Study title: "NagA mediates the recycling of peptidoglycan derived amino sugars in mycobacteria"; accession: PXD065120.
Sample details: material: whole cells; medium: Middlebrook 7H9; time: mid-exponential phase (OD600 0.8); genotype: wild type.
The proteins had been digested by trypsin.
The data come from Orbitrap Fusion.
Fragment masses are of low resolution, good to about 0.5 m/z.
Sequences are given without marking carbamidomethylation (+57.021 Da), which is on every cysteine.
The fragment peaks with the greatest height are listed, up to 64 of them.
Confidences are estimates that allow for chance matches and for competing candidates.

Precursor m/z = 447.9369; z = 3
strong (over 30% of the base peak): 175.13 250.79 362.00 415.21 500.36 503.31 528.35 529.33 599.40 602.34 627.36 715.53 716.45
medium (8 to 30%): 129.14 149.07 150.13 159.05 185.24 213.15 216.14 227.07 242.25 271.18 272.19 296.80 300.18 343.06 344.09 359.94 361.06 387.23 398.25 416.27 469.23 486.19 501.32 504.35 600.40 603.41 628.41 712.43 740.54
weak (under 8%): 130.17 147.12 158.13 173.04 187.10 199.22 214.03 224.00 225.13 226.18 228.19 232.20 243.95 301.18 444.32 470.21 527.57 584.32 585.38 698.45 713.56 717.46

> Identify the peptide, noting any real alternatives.
SRGNLVLVSQLR
Match probability: 99%

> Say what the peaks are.
158.13 y(1)-NH3; 175.13 y(1); 216.14 a(2); 271.18 y(2)-NH3; 387.23 a(4); 398.25 y(3)-H2O or b(4)-NH3; 415.21 b(4); 416.27 y(3); 503.31 y(4); 504.35 y(4) isotope; 585.38 y(5)-NH3; 602.34 y(5); 603.41 y(5) isotope; 627.36 b(6); 628.41 b(6) isotope; 698.45 y(6)-NH3; 715.53 y(6); 716.45 y(6) isotope; 740.54 b(7)

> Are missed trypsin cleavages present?
The number of missed sites is 1: after R2.

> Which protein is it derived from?
L-cysteine:1D-myo-inositol 2-amino-2-deoxy-alpha-D-glucopyranoside ligase (mshC, A0QZY0), residues 293 to 304.

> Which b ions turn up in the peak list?
b4, b6 and b7.